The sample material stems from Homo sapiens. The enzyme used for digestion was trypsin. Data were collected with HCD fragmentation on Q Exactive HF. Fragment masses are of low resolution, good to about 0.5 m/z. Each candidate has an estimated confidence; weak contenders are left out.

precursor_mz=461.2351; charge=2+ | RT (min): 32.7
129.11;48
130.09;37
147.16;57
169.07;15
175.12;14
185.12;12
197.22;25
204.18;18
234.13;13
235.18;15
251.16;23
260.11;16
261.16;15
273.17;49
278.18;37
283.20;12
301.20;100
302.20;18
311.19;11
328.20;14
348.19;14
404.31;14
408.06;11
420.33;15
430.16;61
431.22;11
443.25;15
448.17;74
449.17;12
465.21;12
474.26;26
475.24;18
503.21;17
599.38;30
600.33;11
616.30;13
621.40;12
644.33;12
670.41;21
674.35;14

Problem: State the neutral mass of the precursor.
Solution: By the relation M = (m/z − 1.00728) × 2, M is 920.456 Da.

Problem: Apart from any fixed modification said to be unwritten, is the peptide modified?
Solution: No, there is none to report.

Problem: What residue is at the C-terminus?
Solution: The residue is lysine (K).

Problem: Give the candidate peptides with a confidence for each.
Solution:
1. HYFPVMK	confident

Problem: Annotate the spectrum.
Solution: {"y1 +K": 147.16, "y2 +M": 278.18, "y4 +PV": 474.26, "y5 +F": 621.40, "y5^2": 311.19, "b2 +HY": 301.20, "b3 +F": 448.17, "b5 +PV": 644.33, "y1-H2O": 129.11, "y2-H2O": 260.11, "b2-H2O": 283.20, "b3-H2O": 430.16, "a2": 273.17, "a5": 616.30, "b3-H2O isotope": 431.22, "b3 isotope": 449.17}

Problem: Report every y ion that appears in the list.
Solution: y1, y2, y4 and y5.

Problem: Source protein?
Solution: Neurolysin, mitochondrial (NLN, Q9BYT8), residues 247 to 253.